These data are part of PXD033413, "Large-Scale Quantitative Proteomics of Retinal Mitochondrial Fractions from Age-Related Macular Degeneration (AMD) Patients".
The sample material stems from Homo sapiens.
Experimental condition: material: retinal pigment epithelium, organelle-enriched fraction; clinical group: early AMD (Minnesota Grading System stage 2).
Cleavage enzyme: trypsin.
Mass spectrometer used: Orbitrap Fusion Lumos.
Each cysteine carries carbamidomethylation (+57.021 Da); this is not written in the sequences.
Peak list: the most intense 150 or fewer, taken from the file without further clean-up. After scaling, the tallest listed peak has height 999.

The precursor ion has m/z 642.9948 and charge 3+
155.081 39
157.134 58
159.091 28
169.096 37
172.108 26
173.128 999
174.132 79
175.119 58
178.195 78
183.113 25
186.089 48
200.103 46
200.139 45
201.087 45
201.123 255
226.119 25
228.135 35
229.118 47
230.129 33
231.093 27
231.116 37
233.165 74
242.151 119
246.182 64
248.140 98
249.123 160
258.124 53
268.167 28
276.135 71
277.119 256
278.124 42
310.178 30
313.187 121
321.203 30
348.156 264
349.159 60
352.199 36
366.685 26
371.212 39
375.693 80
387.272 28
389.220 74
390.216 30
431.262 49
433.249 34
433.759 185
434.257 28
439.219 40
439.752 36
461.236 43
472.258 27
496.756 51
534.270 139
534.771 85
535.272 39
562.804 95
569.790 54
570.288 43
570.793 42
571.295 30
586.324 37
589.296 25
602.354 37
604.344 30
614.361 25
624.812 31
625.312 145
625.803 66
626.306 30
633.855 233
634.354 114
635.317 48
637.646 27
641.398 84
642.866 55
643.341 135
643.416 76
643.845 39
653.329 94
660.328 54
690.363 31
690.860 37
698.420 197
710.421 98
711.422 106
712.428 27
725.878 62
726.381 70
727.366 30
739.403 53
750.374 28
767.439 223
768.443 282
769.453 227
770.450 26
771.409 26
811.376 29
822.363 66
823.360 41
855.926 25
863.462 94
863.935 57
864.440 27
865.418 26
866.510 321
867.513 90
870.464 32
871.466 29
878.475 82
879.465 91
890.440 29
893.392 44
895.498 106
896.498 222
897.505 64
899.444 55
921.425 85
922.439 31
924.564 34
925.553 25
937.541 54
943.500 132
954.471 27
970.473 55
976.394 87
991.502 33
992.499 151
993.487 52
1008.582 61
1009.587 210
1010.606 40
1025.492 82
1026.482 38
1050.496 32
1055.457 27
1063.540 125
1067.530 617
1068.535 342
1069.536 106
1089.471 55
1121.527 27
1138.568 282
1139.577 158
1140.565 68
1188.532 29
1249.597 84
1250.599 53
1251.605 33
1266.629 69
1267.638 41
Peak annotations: 246.182 = y2 +VK, 602.354 = y5 +ENL, 739.403 = y6 +H, 899.444 = y7 +C, 970.473 = y8 +A, 1067.530 = y9 +P, 534.270 = y9++, 1138.568 = y10 +A, 569.790 = y10++, 1266.629 = y11 +Q, 690.363 = y12++ +L, 725.878 = y13++ +A, 863.935 = y15++ +FE, 201.123 = b2 +TV, 1050.496 = y9-NH3, 1249.597 = y11-NH3, 624.812 = y11-H2O++, 625.312 = y11-NH3++, 183.113 = b2-H2O, 771.409 = b7-H2O, 173.128 = a2, 313.187 = internal-ALQ, 348.156 = internal-FEA, 174.132 = a2 isotope, 349.159 = internal-FEA isotope, 534.771 = y9++ isotope, 535.272 = y9++ 2nd isotope, 570.288 = y10++ isotope, 570.793 = y10++ 2nd isotope, 571.295 = y10++ 3rd isotope, 690.860 = y12++ isotope, 726.381 = y13++ isotope, 864.440 = y15++ isotope, 1068.535 = y9 isotope, 1069.536 = y9 2nd isotope, 1139.577 = y10 isotope, 1250.599 = y11-NH3 isotope, 1251.605 = y11-NH3 2nd isotope, 1267.638 = y11 isotope
Leading candidate: TVFEALQAPACHENLVK
Match probability: 0.99
Mods: only the fixed ones; Elemental formula: C85H135N23O26S; Error: -2.3 ppm; Intensity explained: 38%; Source protein: AP-2 complex subunit alpha-2 (AP2A2, O94973); Position in protein: 481-497; Order not shown by the fragments: T1-V2, F3-E4, E13-L15, V16-K17